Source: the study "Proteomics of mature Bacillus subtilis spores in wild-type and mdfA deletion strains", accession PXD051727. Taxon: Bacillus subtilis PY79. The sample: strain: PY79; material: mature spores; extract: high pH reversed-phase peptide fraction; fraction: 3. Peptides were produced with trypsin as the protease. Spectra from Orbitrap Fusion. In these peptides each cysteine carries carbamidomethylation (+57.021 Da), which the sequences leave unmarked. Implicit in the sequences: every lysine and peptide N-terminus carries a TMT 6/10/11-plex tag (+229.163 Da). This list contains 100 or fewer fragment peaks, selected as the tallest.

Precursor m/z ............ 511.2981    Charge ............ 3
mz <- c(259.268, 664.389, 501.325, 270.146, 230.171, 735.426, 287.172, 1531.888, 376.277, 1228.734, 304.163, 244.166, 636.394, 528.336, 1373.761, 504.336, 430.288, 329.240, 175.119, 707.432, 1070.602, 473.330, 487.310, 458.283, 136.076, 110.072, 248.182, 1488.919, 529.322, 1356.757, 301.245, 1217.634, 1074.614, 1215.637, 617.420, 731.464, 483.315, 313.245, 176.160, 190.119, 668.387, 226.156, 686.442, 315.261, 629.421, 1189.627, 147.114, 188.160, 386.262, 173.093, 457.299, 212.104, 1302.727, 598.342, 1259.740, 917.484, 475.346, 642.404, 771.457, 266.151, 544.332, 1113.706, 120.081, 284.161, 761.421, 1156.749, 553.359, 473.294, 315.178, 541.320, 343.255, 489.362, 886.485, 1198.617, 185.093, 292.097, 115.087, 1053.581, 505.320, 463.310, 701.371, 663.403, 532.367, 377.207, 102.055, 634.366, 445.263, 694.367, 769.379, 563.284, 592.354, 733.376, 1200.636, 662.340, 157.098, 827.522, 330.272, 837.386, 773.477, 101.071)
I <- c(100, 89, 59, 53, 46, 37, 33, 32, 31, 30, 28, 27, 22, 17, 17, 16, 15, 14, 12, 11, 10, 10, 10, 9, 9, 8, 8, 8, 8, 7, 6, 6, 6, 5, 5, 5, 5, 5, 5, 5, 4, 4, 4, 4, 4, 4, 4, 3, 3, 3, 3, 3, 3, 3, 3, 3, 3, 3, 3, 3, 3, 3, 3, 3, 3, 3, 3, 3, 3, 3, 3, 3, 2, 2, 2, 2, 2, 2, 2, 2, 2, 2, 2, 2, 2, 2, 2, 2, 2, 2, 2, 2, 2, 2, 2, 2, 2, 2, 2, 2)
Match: IDALNKDER 0.98
Precursor error: -3.1 ppm | Intensity explained: 26% | Bond coverage: 7 of 8 | Species: Bacillus subtilis | Order not shown by the fragments: N5-K6
What each peak is:
m/z 102.055: immonium E
m/z 175.119: y1
m/z 230.171: whole tag
m/z 304.163: y2
m/z 315.261: a1
m/z 343.255: b1
m/z 430.288: a2
m/z 458.283: b2
m/z 501.325: a3
m/z 529.322: b3
m/z 642.404: b4
m/z 1074.614: y7
m/z 1113.706: b6
m/z 1228.734: b7
m/z 1531.888: parent